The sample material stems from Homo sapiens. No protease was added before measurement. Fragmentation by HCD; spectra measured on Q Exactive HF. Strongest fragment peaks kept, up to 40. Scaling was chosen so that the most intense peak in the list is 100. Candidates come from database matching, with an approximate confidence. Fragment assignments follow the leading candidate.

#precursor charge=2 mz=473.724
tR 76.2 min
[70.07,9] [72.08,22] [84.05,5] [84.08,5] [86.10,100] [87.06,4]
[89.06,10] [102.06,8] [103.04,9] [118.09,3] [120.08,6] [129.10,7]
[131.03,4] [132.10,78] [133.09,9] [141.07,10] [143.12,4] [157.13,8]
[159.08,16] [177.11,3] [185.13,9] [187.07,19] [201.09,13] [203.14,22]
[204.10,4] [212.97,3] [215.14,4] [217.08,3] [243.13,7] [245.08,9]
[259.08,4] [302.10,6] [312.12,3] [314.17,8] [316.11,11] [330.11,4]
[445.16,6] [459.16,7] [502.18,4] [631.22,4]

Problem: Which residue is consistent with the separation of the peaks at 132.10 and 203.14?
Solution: With a residue mass of 71.04, alanine (A) matches the gap of 71.04.

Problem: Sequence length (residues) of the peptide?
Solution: 9 residues long.

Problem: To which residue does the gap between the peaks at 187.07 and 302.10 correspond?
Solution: Gap: 115.03 | Match: aspartate (D) | Residue mass: 115.03

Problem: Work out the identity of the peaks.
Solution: [(86.10, "immonium L/I"), (132.10, "y1"), (203.14, "y2"), (187.07, "b2"), (159.08, "a2"), (201.09, "internal-EA"), (316.11, "internal-DEA"), (245.08, "internal-ED"), (185.13, "y2-H2O"), (102.06, "immonium E"), (314.17, "internal-AEL"), (243.13, "internal-EL"), (445.16, "internal-EDEA"), (302.10, "b3"), (84.05, "immonium E-H2O"), (631.22, "b6"), (215.14, "internal-EL-CO"), (502.18, "b5"), (217.08, "internal-ED-CO")]

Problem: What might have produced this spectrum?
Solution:
  GEDEAELAL | 0.99

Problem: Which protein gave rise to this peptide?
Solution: Microtubule-associated protein 1S (MAP1S, Q66K74), residues 351 to 359.

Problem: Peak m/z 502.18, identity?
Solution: m/z: 502.18 | Ion: b5 | Description: the first 5 residues (GEDEA), charge 1+

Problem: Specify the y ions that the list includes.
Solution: y1 and y2.

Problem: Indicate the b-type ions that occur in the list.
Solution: b2, b3, b5 and b6.